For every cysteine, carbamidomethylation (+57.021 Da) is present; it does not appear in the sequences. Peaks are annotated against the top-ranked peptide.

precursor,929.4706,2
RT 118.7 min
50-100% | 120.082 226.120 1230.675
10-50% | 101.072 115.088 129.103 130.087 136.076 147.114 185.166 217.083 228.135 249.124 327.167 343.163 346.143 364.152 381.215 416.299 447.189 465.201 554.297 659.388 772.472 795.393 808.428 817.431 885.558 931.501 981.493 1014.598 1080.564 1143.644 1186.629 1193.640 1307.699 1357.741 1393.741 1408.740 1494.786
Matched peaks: 120.082 F immonium; 1230.675 y10; 217.083 b2; 772.472 y6; 136.076 Y immonium; 147.114 y1; 1393.741 y11; 364.152 b3; 447.189 b4-H2O; 129.103 y1-H2O; 1014.598 y8; 1143.644 y9; 659.388 y5; 1494.786 y12; 249.124 internal FT; 885.558 y7; 130.087 y1-NH3; 465.201 b4; 228.135 internal LN; 416.299 y3; 346.143 b3-H2O
Peptide matches:
- TDFTYSEEILNELRK 99%
PTMs: none
Elemental formula: C82H128N20O29
Monoisotopic mass: 1856.9156 Da
Intensity explained: 60%
Cleavages seen: 11 of 14
Source protein: V-type proton ATPase subunit C (VMA5, Q5A2U9)
Location: 255-269
Precursor neutral mass: 1856.927 Da
Stretches of unproven order: T1-D2, N11-E12, L13-R14

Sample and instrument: The sample under study is from Candida albicans. Recorded for this sample: material: isolated mitochondria; extract: FASP trypsin digest. Proteolytic enzyme: trypsin. Measured on LTQ Orbitrap Elite (HCD).